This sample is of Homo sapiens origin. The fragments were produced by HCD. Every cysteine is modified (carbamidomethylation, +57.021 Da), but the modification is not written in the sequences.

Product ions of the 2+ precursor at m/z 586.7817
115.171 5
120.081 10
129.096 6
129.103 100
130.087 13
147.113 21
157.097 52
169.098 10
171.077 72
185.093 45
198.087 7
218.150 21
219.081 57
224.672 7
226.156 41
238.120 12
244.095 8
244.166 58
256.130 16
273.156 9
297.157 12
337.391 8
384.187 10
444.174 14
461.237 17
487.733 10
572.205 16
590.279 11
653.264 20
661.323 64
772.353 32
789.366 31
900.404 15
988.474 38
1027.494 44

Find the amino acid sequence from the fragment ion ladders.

With a charge of 2+, the precursor at m/z 586.7817 amounts to 1171.549 Da as a neutral molecule.

Reading the y ions from the C-terminus, with water plus a proton (19.018) as the start:
y1 147.113: +128.095 = K
y2 218.150: +71.037 = A
y4 461.237: +243.087 = a gap (could be D + Q, or E + N, or G + W, in either order)
y5 590.279: +129.042 = E
y6 661.323: +71.044 = A
y? 988.474: +327.151 = a gap, left open
MH+ minus the last y ion: 184.08 = a gap (could be P + S, in either order)

Reading the b ions from the N-terminus, with a proton (1.007) as the start:
b2 185.093: +184.086 = a gap (could be P + S, in either order)
b3 256.130: +71.037 = A
b4 384.187: +128.057 = Q

The complement of y 661.323 lies 128.05 from b 384.187: Q

That gives {184.086}AQQAE{243.087}AK; these steps do not settle the rest.

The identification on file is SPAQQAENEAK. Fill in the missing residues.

SP accounts for the 184.086 gap (calc. 184.085).
NE accounts for the 243.087 gap (calc. 243.086).
The peptide's calculated mass is 1171.547 Da.

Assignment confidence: very high, 99%
Interpreted peaks:
129.10: y1-H2O
661.32: y6
157.10: a2
185.09: b2
988.47: y9
772.35: y7-NH3
218.15: y2
147.11: y1
461.24: y4
256.13: b3
900.40: y8-NH3
444.17: internal-AENE
130.09: y1-NH3
297.16: internal-PAQ
238.12: b3-H2O
590.28: y5
384.19: b4
169.10: internal-PA
244.10: internal-EN